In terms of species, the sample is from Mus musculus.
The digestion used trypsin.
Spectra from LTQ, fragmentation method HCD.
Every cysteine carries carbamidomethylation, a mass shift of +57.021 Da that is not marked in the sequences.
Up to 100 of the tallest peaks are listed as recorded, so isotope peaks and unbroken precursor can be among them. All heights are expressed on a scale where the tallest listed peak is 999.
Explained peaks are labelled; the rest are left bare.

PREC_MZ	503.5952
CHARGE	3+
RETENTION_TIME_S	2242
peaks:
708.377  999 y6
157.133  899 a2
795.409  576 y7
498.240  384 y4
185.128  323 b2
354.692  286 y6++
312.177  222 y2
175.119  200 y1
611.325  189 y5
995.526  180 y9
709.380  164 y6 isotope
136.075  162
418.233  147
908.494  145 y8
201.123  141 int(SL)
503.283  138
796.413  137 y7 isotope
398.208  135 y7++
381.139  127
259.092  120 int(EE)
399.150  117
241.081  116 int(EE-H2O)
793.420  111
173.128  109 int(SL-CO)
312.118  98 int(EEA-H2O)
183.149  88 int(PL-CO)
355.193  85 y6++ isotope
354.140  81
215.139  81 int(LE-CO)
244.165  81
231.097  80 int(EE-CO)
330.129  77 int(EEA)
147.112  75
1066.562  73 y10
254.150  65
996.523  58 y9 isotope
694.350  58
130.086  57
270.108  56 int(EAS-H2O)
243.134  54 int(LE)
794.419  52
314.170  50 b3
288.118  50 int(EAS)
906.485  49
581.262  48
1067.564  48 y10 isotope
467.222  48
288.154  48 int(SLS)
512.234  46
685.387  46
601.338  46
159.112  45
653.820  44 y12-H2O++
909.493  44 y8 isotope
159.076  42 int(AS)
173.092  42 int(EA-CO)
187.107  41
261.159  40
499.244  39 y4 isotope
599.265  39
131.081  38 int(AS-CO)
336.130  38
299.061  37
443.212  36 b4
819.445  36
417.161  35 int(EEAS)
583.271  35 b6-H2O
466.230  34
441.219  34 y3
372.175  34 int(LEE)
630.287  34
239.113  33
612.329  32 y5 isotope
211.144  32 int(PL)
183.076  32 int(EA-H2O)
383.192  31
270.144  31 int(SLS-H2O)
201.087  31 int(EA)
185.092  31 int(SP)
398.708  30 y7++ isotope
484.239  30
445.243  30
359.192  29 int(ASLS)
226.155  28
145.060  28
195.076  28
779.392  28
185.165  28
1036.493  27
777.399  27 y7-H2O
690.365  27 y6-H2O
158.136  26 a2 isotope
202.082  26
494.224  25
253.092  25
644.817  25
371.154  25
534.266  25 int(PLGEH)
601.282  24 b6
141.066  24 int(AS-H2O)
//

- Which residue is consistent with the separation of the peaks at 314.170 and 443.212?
  That is a gap of 129.042, so it matches glutamate (E) (residue mass 129.043).

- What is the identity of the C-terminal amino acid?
  Arginine (R)

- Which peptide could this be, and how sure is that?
  ALEEASLSPLGEHR [almost certain, 99%]

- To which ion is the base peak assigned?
  m/z 708.377 is y6: the last 6 residues (PLGEHR), charge 1+.

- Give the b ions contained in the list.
  b2, b3, b4 and b6.